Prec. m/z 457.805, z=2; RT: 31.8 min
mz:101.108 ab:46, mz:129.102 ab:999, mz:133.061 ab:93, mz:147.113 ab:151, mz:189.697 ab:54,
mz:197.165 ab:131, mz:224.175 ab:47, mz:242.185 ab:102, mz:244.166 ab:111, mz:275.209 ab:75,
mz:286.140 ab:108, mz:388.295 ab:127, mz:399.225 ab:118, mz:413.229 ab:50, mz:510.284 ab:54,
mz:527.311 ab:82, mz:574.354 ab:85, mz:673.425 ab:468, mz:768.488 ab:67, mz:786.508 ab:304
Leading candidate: KIVADLKK
Probability correct: 0.99
Other possibilities: none close
Modifications: none
Chemical formula: C42H79N11O11
Calculated monoisotopic mass: 913.5961 Da
Matched intensity: 87%
Organism: Saccharomyces cerevisiae
Residues the ladder does not order: A4-D5
Annotation:
| m/z | ion |
|---|---|
| 101.108 | a(1) |
| 129.102 | y(1)-H2O |
| 147.113 | y(1) |
| 224.175 | b(2)-H2O |
| 242.185 | b(2) |
| 275.209 | y(2) |
| 286.140 | internal-VAD |
| 388.295 | y(3) |
| 399.225 | internal-IVAD |
| 510.284 | b(5)-NH3 |
| 527.311 | b(5) |
| 574.354 | y(5) |
| 673.425 | y(6) |
| 768.488 | b(7) |
| 786.508 | y(7) |

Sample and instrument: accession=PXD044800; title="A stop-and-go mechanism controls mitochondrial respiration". Species of origin: Saccharomyces cerevisiae. Sample details: material: mitochondria. Proteolysis was carried out with trypsin. Spectra were acquired on Orbitrap Exploris 480.